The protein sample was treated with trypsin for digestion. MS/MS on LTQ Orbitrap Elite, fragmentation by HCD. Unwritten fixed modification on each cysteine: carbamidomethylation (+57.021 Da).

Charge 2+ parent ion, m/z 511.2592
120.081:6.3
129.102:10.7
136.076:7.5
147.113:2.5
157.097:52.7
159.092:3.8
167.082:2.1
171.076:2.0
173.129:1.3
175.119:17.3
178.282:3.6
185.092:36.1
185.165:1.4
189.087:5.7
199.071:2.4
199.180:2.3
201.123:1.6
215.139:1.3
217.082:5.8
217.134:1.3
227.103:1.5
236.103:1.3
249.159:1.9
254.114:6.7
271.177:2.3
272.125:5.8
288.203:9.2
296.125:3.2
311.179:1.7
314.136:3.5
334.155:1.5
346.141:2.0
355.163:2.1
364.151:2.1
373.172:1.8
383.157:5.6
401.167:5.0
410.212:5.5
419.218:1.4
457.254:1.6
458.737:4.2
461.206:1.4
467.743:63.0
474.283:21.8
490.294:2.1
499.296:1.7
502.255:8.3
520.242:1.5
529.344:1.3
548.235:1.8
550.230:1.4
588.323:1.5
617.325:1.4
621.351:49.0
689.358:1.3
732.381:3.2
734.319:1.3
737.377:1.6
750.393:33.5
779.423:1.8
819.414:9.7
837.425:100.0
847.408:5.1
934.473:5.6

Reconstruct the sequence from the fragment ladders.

Neutral precursor mass: 1020.504 Da, from m/z 511.2592 at charge 2+.

Starting from water plus a proton (19.018), the y series reads from the C-terminus:
y1 175.119: +156.101 = R
y2 288.203: +113.084 = L/I
y3 474.283: +186.080 = W
y4 621.351: +147.068 = F
y5 750.393: +129.042 = E
y6 837.425: +87.032 = S
y7 934.473: +97.048 = P
From the last y ion to the whole peptide (MH+): 87.04 = S

Series: b; read from: N-terminus; start: a proton (1.007):
b2 185.092: +184.085 = a gap that may be P + S (this step gives no order)
b3 272.125: +87.033 = S
b4 401.167: +129.042 = E
b5 548.235: +147.068 = F
b6 734.319: +186.084 = W
What remains between the final b ion and the whole peptide (MH+, less water)? 269.18 = a gap that may be L/I + R (this step gives no order)

The matching sequence is SPSEFWIR, which has a calculated mass of 1020.503 Da. The masses do not tell L from I, so that choice is not read from the ladders.

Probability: 99%
Peak annotations:
120.081  immonium F
157.097  a(2)
159.092  immonium W
167.082  b(2)-18
175.119  y(1)
185.092  b(2)
189.087  int(SE-28)
199.071  int(SE-18)
217.082  int(SE)
254.114  b(3)-18
271.177  y(2)-17
272.125  b(3)
288.203  y(2)
296.125  int(PSE-18)
311.179  y(4)^2
314.136  int(PSE)
334.155  int(FW)
346.141  int(SEF-18)
364.151  int(SEF)
373.172  a(4)
383.157  b(4)-18
401.167  b(4)
410.212  y(6)-18^2
419.218  y(6)^2
457.254  y(3)-17
458.737  y(7)-18^2
461.206  int(PSEF)
467.743  y(7)^2
474.283  y(3)
502.255  parent-18^2
520.242  a(5)
548.235  b(5)
550.230  int(SEFW)
621.351  y(4)
732.381  y(5)-18
734.319  b(6)
750.393  y(5)
819.414  y(6)-18
837.425  y(6)
934.473  y(7)